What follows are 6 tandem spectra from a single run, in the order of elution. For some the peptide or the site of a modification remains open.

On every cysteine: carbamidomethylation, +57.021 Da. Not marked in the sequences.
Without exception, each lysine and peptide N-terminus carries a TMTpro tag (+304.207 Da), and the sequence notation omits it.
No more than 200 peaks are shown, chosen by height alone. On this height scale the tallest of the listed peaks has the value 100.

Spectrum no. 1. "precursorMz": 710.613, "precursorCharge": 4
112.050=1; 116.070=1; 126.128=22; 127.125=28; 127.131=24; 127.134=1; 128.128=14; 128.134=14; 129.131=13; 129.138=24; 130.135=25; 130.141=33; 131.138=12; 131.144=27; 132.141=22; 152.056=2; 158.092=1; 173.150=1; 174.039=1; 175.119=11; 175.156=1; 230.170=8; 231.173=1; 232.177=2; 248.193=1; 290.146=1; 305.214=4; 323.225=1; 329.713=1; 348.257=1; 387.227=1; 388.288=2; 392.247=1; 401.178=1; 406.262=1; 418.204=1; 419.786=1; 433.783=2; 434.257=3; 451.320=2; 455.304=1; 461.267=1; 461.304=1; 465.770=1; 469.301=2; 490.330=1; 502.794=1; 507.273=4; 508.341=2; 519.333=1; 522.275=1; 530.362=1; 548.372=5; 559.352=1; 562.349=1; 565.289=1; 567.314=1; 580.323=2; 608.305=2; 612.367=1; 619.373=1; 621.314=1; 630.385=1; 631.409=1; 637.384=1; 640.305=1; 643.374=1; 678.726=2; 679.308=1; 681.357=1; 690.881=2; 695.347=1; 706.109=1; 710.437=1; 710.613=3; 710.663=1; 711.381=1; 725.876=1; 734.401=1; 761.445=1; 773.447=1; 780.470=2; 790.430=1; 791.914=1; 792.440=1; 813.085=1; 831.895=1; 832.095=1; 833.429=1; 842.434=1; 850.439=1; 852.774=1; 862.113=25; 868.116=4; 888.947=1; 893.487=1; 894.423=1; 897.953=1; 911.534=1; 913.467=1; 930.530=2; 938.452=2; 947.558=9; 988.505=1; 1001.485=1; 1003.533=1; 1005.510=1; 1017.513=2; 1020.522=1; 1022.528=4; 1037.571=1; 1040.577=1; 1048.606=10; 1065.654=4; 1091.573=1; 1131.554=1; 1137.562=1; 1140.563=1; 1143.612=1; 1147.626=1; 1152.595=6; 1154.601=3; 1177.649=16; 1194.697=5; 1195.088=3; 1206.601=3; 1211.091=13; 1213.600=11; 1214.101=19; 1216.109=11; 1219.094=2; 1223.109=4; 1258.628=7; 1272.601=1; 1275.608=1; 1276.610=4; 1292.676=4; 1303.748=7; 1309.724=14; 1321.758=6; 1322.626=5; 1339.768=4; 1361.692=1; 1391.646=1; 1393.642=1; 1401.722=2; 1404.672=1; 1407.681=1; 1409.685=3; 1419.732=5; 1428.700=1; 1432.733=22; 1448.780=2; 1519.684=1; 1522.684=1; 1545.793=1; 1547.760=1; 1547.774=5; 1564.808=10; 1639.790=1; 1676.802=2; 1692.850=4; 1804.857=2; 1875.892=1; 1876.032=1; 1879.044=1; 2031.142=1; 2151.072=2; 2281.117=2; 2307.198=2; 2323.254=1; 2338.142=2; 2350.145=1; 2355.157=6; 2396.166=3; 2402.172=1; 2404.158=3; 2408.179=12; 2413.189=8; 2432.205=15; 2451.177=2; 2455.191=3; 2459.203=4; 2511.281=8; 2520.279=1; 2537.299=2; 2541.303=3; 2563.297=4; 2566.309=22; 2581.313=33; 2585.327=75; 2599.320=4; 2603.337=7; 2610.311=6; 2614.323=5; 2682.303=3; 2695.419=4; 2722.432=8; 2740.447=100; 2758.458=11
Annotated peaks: 175.119: y1+ +R; 290.146: y2+ +D; 418.204: y3+ +Q; 947.558: y5+ +PK; 1048.606: y6+ +T; 1177.649: y7+ +E; 1292.676: y8+ +D; 434.257: b1+ +E; 433.783: b2++ +K; 469.301: b3++ +A; 1065.654: b4+ +Q; 1194.697: b5+ +E; 1309.724: b6+ +D; 690.881: b7++ +A; 1547.760: b8+ +S[+79.9663]; 831.895: b9++ +D; 158.092: y1-NH3+; 401.178: y3-NH3+; 930.530: y5-NH3+; 465.770: y5-NH3++; 580.323: y7-H2O++; 1361.692: y9-H3PO4+; 681.357: y9-H3PO4++; 1432.733: y10-H3PO4+; 1676.802: y12-H3PO4+; 1804.857: y13-H3PO4+; 1875.892: y14-H3PO4+; 938.452: y14-H3PO4++; 1154.601: y15-H3PO4++; 1195.088: y15-NH3++; 1564.808: b9-H3PO4+; 897.953: b11-H3PO4++; 406.262: a1+; 706.109: precursor-H2O++++; 710.613: precursor++++; 305.214: cleaved tag; 126.128: reporter ion; 127.125: reporter ion; 127.131: reporter ion; 127.134: reporter ion; 128.128: reporter ion; 128.134: reporter ion; 129.131: reporter ion; 129.138: reporter ion; 130.135: reporter ion; 130.141: reporter ion; 131.138: reporter ion; 131.144: reporter ion; 132.141: reporter ion
Best candidate: EKAQEDAS[+79.9663]DETPKQDR (confident, 98%)
Formula: C97[13C]21H195N26[15N]6O45P; Backbone bonds with an ion: 14 of 15; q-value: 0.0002

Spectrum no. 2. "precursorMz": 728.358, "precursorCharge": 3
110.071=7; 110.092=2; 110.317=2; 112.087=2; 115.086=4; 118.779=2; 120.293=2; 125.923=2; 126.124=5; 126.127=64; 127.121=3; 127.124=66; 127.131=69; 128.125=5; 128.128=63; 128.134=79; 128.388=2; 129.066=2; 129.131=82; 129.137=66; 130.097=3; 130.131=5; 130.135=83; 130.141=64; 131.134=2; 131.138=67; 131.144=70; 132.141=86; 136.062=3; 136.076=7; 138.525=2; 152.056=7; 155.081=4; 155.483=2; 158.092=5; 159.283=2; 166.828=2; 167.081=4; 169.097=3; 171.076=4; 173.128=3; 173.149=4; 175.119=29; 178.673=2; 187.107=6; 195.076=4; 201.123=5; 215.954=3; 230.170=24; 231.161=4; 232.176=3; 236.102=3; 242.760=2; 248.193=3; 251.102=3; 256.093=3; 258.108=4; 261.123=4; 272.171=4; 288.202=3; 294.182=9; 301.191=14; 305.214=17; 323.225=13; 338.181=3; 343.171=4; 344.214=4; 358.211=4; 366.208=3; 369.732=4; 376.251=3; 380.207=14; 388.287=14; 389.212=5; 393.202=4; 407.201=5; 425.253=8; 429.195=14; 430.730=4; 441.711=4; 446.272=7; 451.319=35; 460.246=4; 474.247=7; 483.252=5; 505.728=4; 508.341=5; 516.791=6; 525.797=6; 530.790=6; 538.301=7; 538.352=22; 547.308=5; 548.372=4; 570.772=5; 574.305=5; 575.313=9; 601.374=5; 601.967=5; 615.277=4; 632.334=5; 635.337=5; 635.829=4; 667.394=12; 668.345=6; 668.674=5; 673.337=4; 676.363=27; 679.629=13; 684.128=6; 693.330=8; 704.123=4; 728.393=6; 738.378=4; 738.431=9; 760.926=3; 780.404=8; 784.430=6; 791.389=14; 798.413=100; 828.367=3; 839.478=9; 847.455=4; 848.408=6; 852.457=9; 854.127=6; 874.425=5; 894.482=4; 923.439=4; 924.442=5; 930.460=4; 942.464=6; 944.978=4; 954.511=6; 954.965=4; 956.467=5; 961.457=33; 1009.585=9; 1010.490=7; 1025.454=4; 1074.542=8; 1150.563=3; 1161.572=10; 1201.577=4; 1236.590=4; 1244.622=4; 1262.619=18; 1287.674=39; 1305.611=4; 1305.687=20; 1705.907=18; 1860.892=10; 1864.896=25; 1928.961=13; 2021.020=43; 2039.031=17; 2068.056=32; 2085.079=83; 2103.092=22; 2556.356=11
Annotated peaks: 175.119: y1+ +R; 338.181: y2+ +Y; 538.301: y4+ +LS; 798.413: y6+ +PY; 1010.490: y8+ +PD; 1236.590: y10+ +PE; 231.161: b1++ +R; 474.247: b4++ +YRS[+79.9663]; 635.829: b7++ +PEP; 693.330: b8++ +D; 923.439: b12++; 158.092: y1-NH3+; 407.201: y3-H2O+; 780.404: y6-H2O+; 1305.611: y11-H3PO4+; 930.460: b4-NH3+; 425.253: b4-H3PO4++; 1287.674: b8-H3PO4+; 112.087: Imm-R-NH3; 136.076: Imm-Y; 305.214: cleaved tag; 126.124: reporter ion; 126.127: reporter ion; 127.121: reporter ion; 127.124: reporter ion; 127.131: reporter ion; 128.125: reporter ion; 128.128: reporter ion; 128.134: reporter ion; 129.131: reporter ion; 129.137: reporter ion; 130.131: reporter ion; 130.135: reporter ion; 130.141: reporter ion; 131.134: reporter ion; 131.138: reporter ion; 131.144: reporter ion; 132.141: reporter ion
Best candidate: RYRS[+79.9663]PEPDPYLSYR (probable, 85%); alternatively RY[+79.9663]RSPEPDPYLSYR (unlikely, 5%)
Formula: C89[13C]7H145N24[15N]2O30P; Backbone bonds with an ion: 8 of 13

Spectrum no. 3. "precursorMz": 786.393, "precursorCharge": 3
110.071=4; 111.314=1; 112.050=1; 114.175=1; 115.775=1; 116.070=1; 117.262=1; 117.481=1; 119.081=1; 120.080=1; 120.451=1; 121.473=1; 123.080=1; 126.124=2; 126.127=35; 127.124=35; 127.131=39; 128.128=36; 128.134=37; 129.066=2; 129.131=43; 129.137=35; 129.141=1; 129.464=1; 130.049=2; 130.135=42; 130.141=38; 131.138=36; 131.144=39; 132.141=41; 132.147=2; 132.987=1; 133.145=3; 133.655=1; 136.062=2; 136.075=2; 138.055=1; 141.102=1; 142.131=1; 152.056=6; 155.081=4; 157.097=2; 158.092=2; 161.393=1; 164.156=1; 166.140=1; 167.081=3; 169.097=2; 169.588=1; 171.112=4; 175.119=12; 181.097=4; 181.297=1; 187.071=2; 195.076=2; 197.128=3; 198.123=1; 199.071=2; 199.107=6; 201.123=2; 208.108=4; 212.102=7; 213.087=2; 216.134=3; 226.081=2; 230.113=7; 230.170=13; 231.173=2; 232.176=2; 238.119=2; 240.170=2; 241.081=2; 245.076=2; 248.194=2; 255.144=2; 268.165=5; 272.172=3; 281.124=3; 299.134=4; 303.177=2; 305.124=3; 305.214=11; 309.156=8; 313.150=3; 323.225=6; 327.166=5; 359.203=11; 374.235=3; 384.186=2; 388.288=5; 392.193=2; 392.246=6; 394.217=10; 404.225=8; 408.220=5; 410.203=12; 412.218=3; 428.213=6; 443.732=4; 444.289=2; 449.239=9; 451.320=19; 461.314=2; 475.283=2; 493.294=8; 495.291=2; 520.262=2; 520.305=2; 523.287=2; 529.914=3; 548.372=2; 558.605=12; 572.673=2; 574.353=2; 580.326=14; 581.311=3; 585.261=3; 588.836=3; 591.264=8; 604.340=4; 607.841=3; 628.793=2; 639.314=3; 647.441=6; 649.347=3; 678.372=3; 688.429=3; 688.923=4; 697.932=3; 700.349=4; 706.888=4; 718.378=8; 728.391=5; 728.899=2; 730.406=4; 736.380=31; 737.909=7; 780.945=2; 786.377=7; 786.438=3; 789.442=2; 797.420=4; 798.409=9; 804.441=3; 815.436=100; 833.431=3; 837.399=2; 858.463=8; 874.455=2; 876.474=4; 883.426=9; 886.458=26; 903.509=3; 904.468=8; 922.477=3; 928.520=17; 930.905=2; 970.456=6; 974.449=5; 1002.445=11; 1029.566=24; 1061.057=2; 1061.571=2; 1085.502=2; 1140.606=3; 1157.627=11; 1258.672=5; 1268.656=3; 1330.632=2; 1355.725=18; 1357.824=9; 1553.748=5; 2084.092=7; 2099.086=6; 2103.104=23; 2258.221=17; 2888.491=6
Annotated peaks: 175.119: y1+ +R; 303.177: y2+ +Q; 404.225: y3+ +T; 604.340: y5+ +SI; 718.378: y6+ +N; 815.436: y7+ +P; 408.220: y7++; 928.520: y8+ +L; 1029.566: y9+ +T; 1157.627: y10+ +Q; 1258.672: y11+ +T; 1355.725: y12+ +P; 678.372: y12++; 392.246: b1+ +S; 493.294: b2+ +T; 580.326: b3+ +S; 1002.445: b7+; 158.092: y1-NH3+; 797.420: y7-H2O+; 798.409: y7-NH3+; 1140.606: y10-NH3+; 837.399: y15-NH3++; 475.283: b2-H2O+; 649.347: b4-H2O+; 736.380: b5-H3PO4+; 833.431: b6-H3PO4+; 904.468: b7-H3PO4+; 974.449: a7+; 141.102: int(PA-CO); 169.097: int(PA); 171.112: int(PT-CO); 181.097: int(PT-H2O); 199.107: int(PT); 201.123: int(SI); 212.102: int(PN); 230.113: int(TQ); 281.124: int(PNS-H2O); 299.134: int(PNS); 309.156: int(PTQ-H2O); 327.166: int(PTQ); 412.218: int(LPNS); 428.213: int(PTQT); 305.214: cleaved tag; 126.124: reporter ion; 126.127: reporter ion; 127.124: reporter ion; 127.131: reporter ion; 128.128: reporter ion; 128.134: reporter ion; 129.131: reporter ion; 129.137: reporter ion; 129.141: reporter ion; 130.135: reporter ion; 130.141: reporter ion; 131.138: reporter ion; 131.144: reporter ion; 132.141: reporter ion; 132.147: reporter ion; 133.145: reporter ion
Best candidate: STSSS[+79.9663]PAPTQTLPNSITQR (likely, 70%); alternatively STSS[+79.9663]SPAPTQTLPNSITQR (unlikely, 25%)

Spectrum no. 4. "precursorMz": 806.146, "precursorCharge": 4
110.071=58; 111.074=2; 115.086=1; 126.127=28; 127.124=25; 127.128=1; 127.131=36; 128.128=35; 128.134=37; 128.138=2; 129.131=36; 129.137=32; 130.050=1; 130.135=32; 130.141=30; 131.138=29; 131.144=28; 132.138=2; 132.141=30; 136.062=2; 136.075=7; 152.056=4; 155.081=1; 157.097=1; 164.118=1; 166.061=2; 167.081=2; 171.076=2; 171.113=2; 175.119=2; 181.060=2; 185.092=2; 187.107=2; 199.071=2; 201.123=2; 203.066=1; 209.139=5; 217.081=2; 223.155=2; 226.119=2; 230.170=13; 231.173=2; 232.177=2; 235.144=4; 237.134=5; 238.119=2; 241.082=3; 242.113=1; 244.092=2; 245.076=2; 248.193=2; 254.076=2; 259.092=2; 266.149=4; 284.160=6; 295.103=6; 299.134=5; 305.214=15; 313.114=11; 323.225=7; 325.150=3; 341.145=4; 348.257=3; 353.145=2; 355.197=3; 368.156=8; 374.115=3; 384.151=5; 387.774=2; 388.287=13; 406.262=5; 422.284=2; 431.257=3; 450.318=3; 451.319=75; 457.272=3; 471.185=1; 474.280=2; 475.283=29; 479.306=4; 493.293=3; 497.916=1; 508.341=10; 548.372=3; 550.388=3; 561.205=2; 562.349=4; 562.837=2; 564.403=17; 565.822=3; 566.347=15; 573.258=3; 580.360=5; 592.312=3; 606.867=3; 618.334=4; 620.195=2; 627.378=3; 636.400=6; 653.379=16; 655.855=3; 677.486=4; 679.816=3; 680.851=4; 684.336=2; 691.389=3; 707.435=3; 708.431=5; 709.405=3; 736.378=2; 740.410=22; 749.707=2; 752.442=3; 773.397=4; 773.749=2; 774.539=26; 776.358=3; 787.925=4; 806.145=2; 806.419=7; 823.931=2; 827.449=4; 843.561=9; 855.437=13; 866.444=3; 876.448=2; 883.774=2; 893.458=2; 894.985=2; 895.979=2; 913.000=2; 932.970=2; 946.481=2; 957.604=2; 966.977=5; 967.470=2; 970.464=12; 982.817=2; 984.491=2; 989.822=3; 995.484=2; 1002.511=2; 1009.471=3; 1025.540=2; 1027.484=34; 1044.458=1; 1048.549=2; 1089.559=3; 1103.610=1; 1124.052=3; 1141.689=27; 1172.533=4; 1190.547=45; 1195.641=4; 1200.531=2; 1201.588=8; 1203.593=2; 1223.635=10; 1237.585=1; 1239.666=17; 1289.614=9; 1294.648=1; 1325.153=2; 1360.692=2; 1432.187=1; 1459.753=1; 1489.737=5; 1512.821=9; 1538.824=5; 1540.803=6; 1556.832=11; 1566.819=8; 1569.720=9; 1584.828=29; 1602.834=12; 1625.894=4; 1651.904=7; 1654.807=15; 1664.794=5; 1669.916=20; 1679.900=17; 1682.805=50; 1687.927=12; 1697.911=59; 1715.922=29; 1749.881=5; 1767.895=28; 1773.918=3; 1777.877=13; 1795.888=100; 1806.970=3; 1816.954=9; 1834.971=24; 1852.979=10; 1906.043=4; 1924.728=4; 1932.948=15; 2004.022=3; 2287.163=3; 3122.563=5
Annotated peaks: 451.319: y1+ +K; 566.347: y2+ +D; 653.379: y3+ +S; 740.410: y4+ +S; 855.437: y5+ +D; 970.464: y6+ +D; 1027.484: y7+ +G; 1190.547: y8+ +Y; 1289.614: y9+ +V; 1089.559: y18++; 1325.153: y23++; 883.774: y23+++; 406.262: b1+ +T; 573.258: b2+ +S[+79.9663]; 1044.458: b7+; 679.816: b10++ +GTR; 1569.720: b13+ +PGG; 1682.805: b14+ +I; 1795.888: b15+ +I; 1932.948: b16+ +H; 966.977: b16++; 1009.471: y7-H2O+; 1172.533: y8-H2O+; 475.283: b2-H3PO4+; 946.481: b7-H3PO4+; 736.378: b13-H3PO4++; 776.358: b13-H2O++; 1584.828: b14-H3PO4+; 1664.794: b14-H2O+; 1697.911: b15-H3PO4+; 1777.877: b15-H2O+; 1834.971: b16-H3PO4+; 1654.807: a14+; 1767.895: a15+; 806.145: precursor++++; 155.081: int(PG); 171.113: int(GI); 203.066: int(DS); 209.139: int(HV-CO); 237.134: int(HV); 244.092: int(GEG); 110.071: Imm-H; 136.075: Imm-Y; 305.214: cleaved tag; 126.127: reporter ion; 127.124: reporter ion; 127.128: reporter ion; 127.131: reporter ion; 128.128: reporter ion; 128.134: reporter ion; 128.138: reporter ion; 129.131: reporter ion; 129.137: reporter ion; 130.135: reporter ion; 130.141: reporter ion; 131.138: reporter ion; 131.144: reporter ion; 132.138: reporter ion; 132.141: reporter ion; 111.074: Imm-H 13C; 967.470: b16++ 13C
Best candidate: TS[+79.9663]PTSGEGTRPGGIIHVYGDDSSDK (possible, 60%); alternatively TSPTS[+79.9663]GEGTRPGGIIHVYGDDSSDK (unlikely, 35%)

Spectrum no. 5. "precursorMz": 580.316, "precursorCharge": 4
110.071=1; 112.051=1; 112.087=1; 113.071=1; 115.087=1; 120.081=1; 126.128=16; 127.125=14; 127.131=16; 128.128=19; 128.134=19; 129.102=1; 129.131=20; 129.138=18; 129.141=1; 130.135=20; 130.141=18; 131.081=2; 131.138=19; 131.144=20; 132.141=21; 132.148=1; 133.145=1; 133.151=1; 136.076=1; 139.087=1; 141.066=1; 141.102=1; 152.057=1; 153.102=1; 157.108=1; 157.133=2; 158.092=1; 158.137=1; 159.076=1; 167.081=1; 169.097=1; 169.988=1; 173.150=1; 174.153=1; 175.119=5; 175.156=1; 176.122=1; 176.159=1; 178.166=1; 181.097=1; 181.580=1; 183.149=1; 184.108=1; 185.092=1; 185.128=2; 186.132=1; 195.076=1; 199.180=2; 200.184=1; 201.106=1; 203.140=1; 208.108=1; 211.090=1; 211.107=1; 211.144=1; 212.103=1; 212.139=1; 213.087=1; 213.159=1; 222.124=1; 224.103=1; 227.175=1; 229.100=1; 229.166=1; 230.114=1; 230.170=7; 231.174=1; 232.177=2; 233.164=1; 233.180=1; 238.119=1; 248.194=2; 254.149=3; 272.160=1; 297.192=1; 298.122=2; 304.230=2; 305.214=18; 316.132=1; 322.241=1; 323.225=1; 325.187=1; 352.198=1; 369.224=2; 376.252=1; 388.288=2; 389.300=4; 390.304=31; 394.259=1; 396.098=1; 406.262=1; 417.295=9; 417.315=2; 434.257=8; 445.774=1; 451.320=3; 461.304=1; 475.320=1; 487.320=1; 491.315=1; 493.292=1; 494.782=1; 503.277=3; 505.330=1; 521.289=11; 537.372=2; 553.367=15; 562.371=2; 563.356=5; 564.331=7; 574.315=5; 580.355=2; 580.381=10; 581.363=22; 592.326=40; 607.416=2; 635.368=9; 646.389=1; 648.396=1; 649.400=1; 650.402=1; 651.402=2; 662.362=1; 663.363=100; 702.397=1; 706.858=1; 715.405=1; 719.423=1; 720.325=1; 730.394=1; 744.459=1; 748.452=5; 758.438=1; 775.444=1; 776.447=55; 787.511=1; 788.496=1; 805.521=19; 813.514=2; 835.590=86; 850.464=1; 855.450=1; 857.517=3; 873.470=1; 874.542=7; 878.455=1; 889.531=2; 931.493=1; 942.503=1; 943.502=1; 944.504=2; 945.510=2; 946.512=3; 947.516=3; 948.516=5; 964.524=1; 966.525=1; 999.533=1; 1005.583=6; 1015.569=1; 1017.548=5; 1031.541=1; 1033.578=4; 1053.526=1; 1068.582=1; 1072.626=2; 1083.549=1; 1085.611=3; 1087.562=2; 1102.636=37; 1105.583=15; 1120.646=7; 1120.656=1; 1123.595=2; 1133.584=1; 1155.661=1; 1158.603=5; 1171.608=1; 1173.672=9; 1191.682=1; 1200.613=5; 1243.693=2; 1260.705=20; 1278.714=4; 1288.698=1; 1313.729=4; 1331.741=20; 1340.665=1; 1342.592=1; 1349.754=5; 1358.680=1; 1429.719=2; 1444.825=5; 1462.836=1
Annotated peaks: 175.119: y1+ +R; 607.416: y2+ +K; 805.521: y4+ +PT; 1200.613: y7+ +PMS[+79.9663]; 1358.680: y9+ +SA; 1429.719: y10+ +A; 434.257: b1+ +E; 521.289: b2+ +S; 592.326: b3+ +A; 663.363: b4+ +A; 776.447: b5+ +L; 889.531: b6+ +L; 157.108: y1-H2O+; 158.092: y1-NH3+; 787.511: y4-H2O+; 788.496: y4-NH3+; 394.259: y4-H2O++; 874.542: y5-H3PO4+; 1005.583: y6-H3PO4+; 1102.636: y7-H3PO4+; 1173.672: y8-H3PO4+; 1260.705: y9-H3PO4+; 1340.665: y9-H2O+; 1331.741: y10-H3PO4+; 1444.825: y11-H3PO4+; 855.450: y13-NH3++; 503.277: b2-H2O+; 574.315: b3-H2O+; 758.438: b5-H2O+; 406.262: a1+; 493.292: a2+; 564.331: a3+; 635.368: a4+; 748.452: a5+; 131.081: int(SA-CO); 141.066: int(SA-H2O); 141.102: int(AP-CO); 157.133: int(AL-CO); 159.076: int(SA); 169.097: int(AP); 185.128: int(AL); 199.180: int(LL-CO); 201.106: int(PM-CO); 212.103: int(SAA-H2O); 227.175: int(LL); 229.100: int(PM); 230.114: int(SAA); 254.149: int(LAS-H2O); 272.160: int(LAS); 396.098: int(PMS[+79.9663]); 112.087: Imm-R-NH3; 305.214: cleaved tag; 126.128: reporter ion; 127.125: reporter ion; 127.131: reporter ion; 128.128: reporter ion; 128.134: reporter ion; 129.131: reporter ion; 129.138: reporter ion; 129.141: reporter ion; 130.135: reporter ion; 130.141: reporter ion; 131.138: reporter ion; 131.144: reporter ion; 132.141: reporter ion; 132.148: reporter ion; 133.145: reporter ion; 133.151: reporter ion; 158.137: int(AL-CO) 13C; 176.122: y1+ 13C; 186.132: int(AL) 13C; 200.184: int(LL-CO) 13C
Best candidate: ESAALLASAPMS[+79.9663]PTKR (confident, 99%)
Formula: C85[13C]14H171N22[15N]4O32PS; Backbone bonds with an ion: 11 of 15

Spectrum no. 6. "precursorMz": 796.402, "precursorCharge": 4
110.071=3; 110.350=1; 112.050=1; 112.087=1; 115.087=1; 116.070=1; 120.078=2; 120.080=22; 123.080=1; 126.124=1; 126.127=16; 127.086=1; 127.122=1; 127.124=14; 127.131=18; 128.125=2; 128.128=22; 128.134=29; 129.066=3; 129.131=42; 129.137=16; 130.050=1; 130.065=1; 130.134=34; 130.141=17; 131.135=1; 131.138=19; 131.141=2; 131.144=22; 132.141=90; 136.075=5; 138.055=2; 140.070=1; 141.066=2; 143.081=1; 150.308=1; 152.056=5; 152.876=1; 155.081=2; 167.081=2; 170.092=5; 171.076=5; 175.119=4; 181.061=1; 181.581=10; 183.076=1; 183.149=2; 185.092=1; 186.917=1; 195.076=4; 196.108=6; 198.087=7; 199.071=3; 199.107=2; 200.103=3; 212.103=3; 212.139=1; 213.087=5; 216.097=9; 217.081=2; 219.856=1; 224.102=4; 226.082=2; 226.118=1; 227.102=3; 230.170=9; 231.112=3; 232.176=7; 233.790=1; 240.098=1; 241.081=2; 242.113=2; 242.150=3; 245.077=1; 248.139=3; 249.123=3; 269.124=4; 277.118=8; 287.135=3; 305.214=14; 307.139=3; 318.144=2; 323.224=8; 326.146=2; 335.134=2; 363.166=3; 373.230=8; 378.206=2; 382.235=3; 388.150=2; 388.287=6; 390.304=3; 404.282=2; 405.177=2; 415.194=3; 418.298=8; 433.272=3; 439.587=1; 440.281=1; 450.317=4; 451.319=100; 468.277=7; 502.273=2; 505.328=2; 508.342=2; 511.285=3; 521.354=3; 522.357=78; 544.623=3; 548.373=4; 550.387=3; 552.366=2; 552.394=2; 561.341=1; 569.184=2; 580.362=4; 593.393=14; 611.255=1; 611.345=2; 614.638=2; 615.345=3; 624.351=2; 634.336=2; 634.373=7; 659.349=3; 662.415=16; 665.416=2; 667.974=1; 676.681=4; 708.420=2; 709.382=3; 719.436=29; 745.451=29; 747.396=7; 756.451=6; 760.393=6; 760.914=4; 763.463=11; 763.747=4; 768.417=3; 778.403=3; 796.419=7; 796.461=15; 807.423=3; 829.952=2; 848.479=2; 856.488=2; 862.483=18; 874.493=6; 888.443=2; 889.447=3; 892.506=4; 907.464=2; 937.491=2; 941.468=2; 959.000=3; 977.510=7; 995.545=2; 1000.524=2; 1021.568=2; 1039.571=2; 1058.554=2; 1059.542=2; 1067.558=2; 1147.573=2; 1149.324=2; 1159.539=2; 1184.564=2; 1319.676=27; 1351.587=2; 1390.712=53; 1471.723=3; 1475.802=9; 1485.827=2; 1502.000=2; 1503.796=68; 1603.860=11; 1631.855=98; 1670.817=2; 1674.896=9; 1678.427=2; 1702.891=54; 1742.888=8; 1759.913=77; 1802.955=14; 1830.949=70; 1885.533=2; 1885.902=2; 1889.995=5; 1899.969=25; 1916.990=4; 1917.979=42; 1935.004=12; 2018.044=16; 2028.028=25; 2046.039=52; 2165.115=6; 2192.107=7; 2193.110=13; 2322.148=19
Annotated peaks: 451.319: y1+ +K; 522.357: y2+ +A; 593.393: y3+ +A; 760.393: y4+ +S[+79.9663]; 418.298: b1+ +L; 505.328: b2+ +S; 634.373: b3+ +E; 862.483: b5+ +LD; 977.510: b6+ +D; 1319.676: b9+ +RAD; 1390.712: b10+ +A; 1503.796: b11+ +L; 1631.855: b12+ +Q; 1702.891: b13+ +A; 1759.913: b14+ +G; 1830.949: b15+ +A; 1917.979: b16+ +S; 2046.039: b17+ +Q; 2193.110: b18+ +F; 2322.148: b19+ +E; 662.415: y4-H3PO4+; 763.463: y5-H3PO4+; 382.235: y5-H3PO4++; 892.506: y6-H3PO4+; 1039.571: y7-H3PO4+; 807.423: b12-H2O++; 1742.888: b14-NH3+; 907.464: b15-NH3++; 1899.969: b16-H2O+; 2028.028: b17-H2O+; 390.304: a1+; 1475.802: a11+; 1603.860: a12+; 1674.896: a13+; 1802.955: a15+; 1889.995: a16+; 2018.044: a17+; 2165.115: a18+; 115.087: int(AA-CO); 129.066: int(AG); 143.081: int(AA); 198.087: int(SQ-H2O); 199.071: int(SE-H2O); 200.103: int(QA); 216.097: int(SQ); 217.081: int(SE); 242.150: int(LQ); 249.123: int(FE-CO); 269.124: int(ASQ-H2O); 277.118: int(FE); 287.135: int(ASQ); 363.166: int(SQF); 405.177: int(QFE); 112.087: Imm-R-NH3; 120.080: Imm-F; 305.214: cleaved tag; 126.124: reporter ion; 126.127: reporter ion; 127.122: reporter ion; 127.124: reporter ion; 127.131: reporter ion; 128.125: reporter ion; 128.128: reporter ion; 128.134: reporter ion; 129.131: reporter ion; 129.137: reporter ion; 130.134: reporter ion; 130.141: reporter ion; 131.135: reporter ion; 131.138: reporter ion; 131.141: reporter ion; 131.144: reporter ion; 132.141: reporter ion
Best candidate: LSELDDRADALQAGASQFETS[+79.9663]AAK (confident, 99%)
Formula: C120[13C]14H219N32[15N]4O50P; Backbone bonds with an ion: 20 of 23; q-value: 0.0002

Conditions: The material is from Mus musculus. Sample details: material: chondrocytes; extract: phosphopeptide enriched (Fe-NTA); fraction: 04. Digestion was done with trypsin. The data come from Orbitrap Fusion Lumos.